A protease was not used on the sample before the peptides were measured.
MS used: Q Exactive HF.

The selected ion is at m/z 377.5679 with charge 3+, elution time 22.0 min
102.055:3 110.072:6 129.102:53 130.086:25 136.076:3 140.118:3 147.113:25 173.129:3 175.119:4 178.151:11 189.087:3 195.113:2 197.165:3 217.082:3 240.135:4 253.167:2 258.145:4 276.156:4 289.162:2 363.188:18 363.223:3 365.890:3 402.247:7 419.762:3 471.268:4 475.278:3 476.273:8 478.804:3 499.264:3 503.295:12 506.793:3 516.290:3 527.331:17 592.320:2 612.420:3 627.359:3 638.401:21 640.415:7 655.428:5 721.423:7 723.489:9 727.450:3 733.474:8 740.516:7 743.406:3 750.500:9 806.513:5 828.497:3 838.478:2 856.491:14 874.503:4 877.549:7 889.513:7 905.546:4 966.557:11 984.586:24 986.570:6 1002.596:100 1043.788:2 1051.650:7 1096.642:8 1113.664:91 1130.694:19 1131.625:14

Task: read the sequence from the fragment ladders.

The uncharged mass of the precursor at m/z 377.5679 (3+) is 1129.682 Da.

y ladder from the C-terminus, baseline water + proton = 19.018:
y1 147.113: +128.095 = K
y2 276.156: +129.043 = E
y3 363.188: +87.032 = S
y4 476.273: +113.085 = L/I
y 889.513: +413.240 = a gap of unknown composition
y 1002.596: +113.083 = L/I
Remaining mass between the last y ion and MH+: 128.09 = K

b series from the N-terminal end, starting value H+ (1.007):
b 527.331: +526.324 = a gap of unknown composition
b 655.428: +128.097 = K
b 984.586: +329.158 = a gap of unknown composition
Taking water and the last b ion from MH+ leaves 128.09 = K

From b 527.331, y 889.513 and the neutral mass: 285.15 = a gap that fits E + R, or V + W (order open)

What the steps support is KL{285.15}KLSEK; they leave the rest open. L = Leu or Ile.

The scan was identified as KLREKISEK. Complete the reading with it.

RE accounts for the 285.15 gap (calc. 285.144).
Total: 1129.682 Da calculated, 1129.682 Da from the precursor.

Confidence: confident, 99%
What each peak is: 147.113 [y1+], 276.156 [y2+], 363.188 [y3+], 476.273 [y4+], 889.513 [y7+], 1002.596 [y8+], 527.331 [b4+], 655.428 [b5+], 984.586 [b8+], 129.102 [y1-H2O+], 130.086 [y1-NH3+], 258.145 [y2-H2O+], 638.401 [b5-NH3+], 750.500 [b6-H2O+], 419.762 [b7-NH3++], 1130.694 [parent+], 189.087 [int SE-CO], 217.082 [int SE], 102.055 [Imm-E]